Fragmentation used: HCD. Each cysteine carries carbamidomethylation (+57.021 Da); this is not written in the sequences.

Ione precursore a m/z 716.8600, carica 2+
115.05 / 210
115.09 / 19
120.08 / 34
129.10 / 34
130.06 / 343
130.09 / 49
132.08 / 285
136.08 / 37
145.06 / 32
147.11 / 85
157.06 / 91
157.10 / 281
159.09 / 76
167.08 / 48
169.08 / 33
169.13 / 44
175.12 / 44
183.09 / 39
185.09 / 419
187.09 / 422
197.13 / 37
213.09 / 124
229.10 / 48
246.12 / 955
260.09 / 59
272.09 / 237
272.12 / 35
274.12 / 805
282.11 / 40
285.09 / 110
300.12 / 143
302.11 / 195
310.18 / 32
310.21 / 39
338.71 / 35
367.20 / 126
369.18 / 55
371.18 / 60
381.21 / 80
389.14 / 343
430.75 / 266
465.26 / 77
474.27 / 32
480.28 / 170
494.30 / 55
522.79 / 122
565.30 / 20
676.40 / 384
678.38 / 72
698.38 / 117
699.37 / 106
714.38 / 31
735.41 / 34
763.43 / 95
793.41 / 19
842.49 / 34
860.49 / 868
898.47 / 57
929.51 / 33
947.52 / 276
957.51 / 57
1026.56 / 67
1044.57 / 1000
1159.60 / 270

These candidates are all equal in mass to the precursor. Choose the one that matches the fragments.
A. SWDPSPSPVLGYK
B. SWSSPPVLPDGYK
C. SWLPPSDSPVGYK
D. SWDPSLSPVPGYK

A, i.e. SWDPSPSPVLGYK.

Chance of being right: 0.99
Matched peaks: 129.10 -> y1-H2O; 130.09 -> y1-NH3; 136.08 -> imm. Y; 147.11 -> y1; 157.10 -> int. PS-CO; 159.09 -> imm. W; 167.08 -> int. PS-H2O; 169.13 -> int. PV-CO; 185.09 -> int. PS; 197.13 -> int. PV; 213.09 -> int. DP; 246.12 -> a2; 272.12 -> int. SPS; 274.12 -> b2; 282.11 -> int. DPS-H2O; 300.12 -> int. DPS; 302.11 -> int. WD; 310.18 -> y2; 310.21 -> int. PVL; 338.71 -> y6++; 367.20 -> y3; 369.18 -> int. PSPS; 381.21 -> int. PSPV; 389.14 -> b3; 430.75 -> y8++; 465.26 -> y9-H2O++; 474.27 -> y9++; 480.28 -> y4; 494.30 -> int. PSPVL; 522.79 -> y10++; 565.30 -> int. PSPSPV; 676.40 -> y6; 763.43 -> y7; 860.49 -> y8; 929.51 -> y9-H2O; 947.52 -> y9; 1026.56 -> y10-H2O; 1044.57 -> y10; 1159.60 -> y11